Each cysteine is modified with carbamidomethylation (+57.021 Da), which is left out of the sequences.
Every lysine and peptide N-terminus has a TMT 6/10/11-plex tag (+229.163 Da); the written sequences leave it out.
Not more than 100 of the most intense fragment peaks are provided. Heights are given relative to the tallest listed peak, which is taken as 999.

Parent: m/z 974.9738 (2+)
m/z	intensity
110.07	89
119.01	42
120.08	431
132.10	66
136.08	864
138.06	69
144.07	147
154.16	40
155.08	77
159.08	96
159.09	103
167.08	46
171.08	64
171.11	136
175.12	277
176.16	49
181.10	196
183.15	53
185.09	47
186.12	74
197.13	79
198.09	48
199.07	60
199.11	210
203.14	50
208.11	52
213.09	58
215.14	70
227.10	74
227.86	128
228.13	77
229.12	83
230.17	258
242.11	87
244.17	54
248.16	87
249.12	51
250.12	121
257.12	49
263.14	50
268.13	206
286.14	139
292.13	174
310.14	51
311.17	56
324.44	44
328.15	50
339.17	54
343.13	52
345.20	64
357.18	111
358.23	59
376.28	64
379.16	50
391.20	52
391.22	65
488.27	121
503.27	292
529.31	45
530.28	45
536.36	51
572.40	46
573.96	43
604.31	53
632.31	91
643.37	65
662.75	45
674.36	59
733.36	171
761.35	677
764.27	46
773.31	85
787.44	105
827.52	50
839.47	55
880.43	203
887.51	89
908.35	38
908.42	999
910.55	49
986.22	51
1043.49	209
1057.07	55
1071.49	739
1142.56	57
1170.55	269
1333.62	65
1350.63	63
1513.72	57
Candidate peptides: {"SADEEFYVYQPTSAL": "high"}
Modifications: only the fixed ones
Explained intensity: 64%
Backbone bonds with an ion: 11 of 14
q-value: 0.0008
From protein: Beta-lactamase-like protein 2 homolog (CG12375, Q9VLS9)
Protein positions: 278-292
Protein's organism: Drosophila melanogaster
Matched peaks:
| m/z | ion |
|---|---|
| 132.10 | y1 |
| 203.14 | y2 |
| 391.22 | y4 |
| 488.27 | y5 |
| 503.27 | b3 |
| 632.31 | b4 |
| 761.35 | b5 |
| 908.42 | b6 |
| 1071.49 | b7 |
| 1170.55 | b8 |
| 1333.62 | b9 |
| 604.31 | a4 |
| 733.36 | a5 |
| 880.43 | a6 |
| 1043.49 | a7 |
| 1142.56 | a8 |
| 159.08 | int. SA |
| 171.11 | int. PT-CO |
| 181.10 | int. PT-H2O |
| 199.11 | int. PT |
| 263.14 | int. YV |
| 268.13 | int. PTS-H2O |
| 286.14 | int. PTS |
| 292.13 | int. YQ |
| 357.18 | int. PTSA |
| 391.20 | int. VYQ |
| 120.08 | imm F |
| 136.08 | imm Y |
| 230.17 | tag ion |

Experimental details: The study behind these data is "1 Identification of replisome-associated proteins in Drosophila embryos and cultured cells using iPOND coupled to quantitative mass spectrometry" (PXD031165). The material is from Drosophila melanogaster. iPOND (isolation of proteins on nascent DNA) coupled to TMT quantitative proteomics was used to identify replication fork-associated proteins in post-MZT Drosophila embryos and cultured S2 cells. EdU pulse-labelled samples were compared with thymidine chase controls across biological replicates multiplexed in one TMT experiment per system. Sample conditions: extract: iPOND streptavidin pull-down of EdU-labelled nascent chromatin; multiplexed conditions: EdU pulse and thymidine chase replicates. The protein sample was treated with trypsin for digestion. Dissociation method: HCD.